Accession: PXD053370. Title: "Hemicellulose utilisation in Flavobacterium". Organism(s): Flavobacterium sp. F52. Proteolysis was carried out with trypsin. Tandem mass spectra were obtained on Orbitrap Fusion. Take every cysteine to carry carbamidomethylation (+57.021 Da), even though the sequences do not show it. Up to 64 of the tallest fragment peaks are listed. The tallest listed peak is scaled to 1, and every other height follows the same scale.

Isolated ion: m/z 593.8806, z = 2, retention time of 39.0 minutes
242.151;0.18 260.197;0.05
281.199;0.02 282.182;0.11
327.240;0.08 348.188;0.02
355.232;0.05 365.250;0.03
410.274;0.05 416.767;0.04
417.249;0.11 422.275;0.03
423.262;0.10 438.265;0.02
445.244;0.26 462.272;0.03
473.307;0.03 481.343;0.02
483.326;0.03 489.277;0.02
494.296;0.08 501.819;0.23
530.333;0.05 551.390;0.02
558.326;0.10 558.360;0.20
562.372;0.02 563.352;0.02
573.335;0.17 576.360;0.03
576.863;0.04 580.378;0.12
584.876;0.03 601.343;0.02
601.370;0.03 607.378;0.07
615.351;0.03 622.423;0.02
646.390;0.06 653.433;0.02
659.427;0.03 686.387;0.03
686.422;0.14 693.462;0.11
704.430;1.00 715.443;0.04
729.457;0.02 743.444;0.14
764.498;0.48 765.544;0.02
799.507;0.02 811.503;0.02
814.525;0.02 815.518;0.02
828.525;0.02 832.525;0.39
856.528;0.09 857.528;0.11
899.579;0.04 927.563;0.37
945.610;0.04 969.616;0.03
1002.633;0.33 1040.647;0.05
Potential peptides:
1. ALGLKPLAYIK 99%
Formula: C58H99N13O13
Calculated mass: 1185.7485 Da
Precursor error: -1.6 ppm
Share of listed intensity explained: 75%
Bonds covered: 10 of 10
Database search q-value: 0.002
Observed mass: 1185.747 Da
Specificity: one end was not made by the enzyme
Identified fragments:
242.151;0.18(b3) 260.197;0.05(y2)
281.199;0.02(unassigned) 282.182;0.11(b6-NH3^2+)
327.240;0.08(a4) 348.188;0.02(LAY internal)
355.232;0.05(b4) 365.250;0.03(unassigned)
410.274;0.05(KPLA internal) 416.767;0.04(y7^2+)
417.249;0.11(unassigned) 422.275;0.03(unassigned)
423.262;0.10(y3) 438.265;0.02(unassigned)
445.244;0.26(PLAY internal) 462.272;0.03(unassigned)
473.307;0.03(y8^2+) 481.343;0.02(unassigned)
483.326;0.03(b5) 489.277;0.02(unassigned)
494.296;0.08(y4) 501.819;0.23(y9^2+)
530.333;0.05(unassigned) 551.390;0.02(unassigned)
558.326;0.10(PLAYI internal) 558.360;0.20(y10^2+)
562.372;0.02(b6-H2O) 563.352;0.02(b6-NH3)
573.335;0.17(unassigned) 576.360;0.03(unassigned)
576.863;0.04(unassigned) 580.378;0.12(b6)
584.876;0.03(precursor-H2O^2+) 601.343;0.02(unassigned)
601.370;0.03(unassigned) 607.378;0.07(y5)
615.351;0.03(unassigned) 622.423;0.02(unassigned)
646.390;0.06(unassigned) 653.433;0.02(unassigned)
659.427;0.03(unassigned) 686.387;0.03(unassigned)
686.422;0.14(unassigned) 693.462;0.11(b7)
704.430;1.00(y6) 715.443;0.04(unassigned)
729.457;0.02(unassigned) 743.444;0.14(unassigned)
764.498;0.48(b8) 765.544;0.02(unassigned)
799.507;0.02(unassigned) 811.503;0.02(unassigned)
814.525;0.02(unassigned) 815.518;0.02(unassigned)
828.525;0.02(unassigned) 832.525;0.39(y7)
856.528;0.09(unassigned) 857.528;0.11(unassigned)
899.579;0.04(unassigned) 927.563;0.37(b9)
945.610;0.04(y8) 969.616;0.03(unassigned)
1002.633;0.33(y9) 1040.647;0.05(b10)